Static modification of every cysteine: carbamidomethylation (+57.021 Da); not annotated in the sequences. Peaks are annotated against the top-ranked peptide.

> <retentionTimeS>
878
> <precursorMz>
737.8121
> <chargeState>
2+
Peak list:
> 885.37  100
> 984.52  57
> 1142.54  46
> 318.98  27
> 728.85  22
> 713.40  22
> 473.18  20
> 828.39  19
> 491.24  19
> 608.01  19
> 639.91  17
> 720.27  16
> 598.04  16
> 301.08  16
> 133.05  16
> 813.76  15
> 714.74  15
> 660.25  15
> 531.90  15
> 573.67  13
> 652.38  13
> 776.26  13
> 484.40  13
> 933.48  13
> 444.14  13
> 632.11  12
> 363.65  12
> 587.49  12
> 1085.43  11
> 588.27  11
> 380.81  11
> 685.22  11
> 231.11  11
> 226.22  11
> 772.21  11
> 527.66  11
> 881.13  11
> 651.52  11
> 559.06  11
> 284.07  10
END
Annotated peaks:
885.37: y8
984.52: y9
1142.54: y11
728.85: parent-H2O 2+
713.40: y6
473.18: b5-H2O
828.39: y7
491.24: b5
484.40: y4
1085.43: y10
226.22: y2
Candidate: ATCGTVGDDNEEAK[Label:13C(6)15N(2)]
Reliability: 0.99
PTMs: a heavy SILAC label on K14 | Theoretical neutral mass: 1473.6133 Da | Bonds covered: 8 of 13 | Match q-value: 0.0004 | From protein: Coilin (COIL, P38432) | Protein positions: 168-181 | Taxon: Homo sapiens | Order taken from the database: A1-C3, D9-N10, A13-K14

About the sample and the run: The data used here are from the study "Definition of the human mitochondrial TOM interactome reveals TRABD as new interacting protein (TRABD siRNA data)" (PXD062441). This one is from Homo sapiens. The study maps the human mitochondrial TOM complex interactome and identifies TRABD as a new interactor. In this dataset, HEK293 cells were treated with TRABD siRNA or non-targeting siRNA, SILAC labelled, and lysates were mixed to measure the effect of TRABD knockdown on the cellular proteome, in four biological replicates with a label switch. Sample conditions: strain: HEK293 Flp-In T-REx; material: whole cell lysate; medium: SILAC DMEM high glucose with 10% dialyzed FBS; time: 72 h after siRNA transfection; silac mix: TRABD siRNA versus non-targeting siRNA. Digestion of the proteins employed trypsin. Mass spectrometer Orbitrap Ascend, fragmentation HCD. Fragment masses are of low resolution, good to about 0.5 m/z.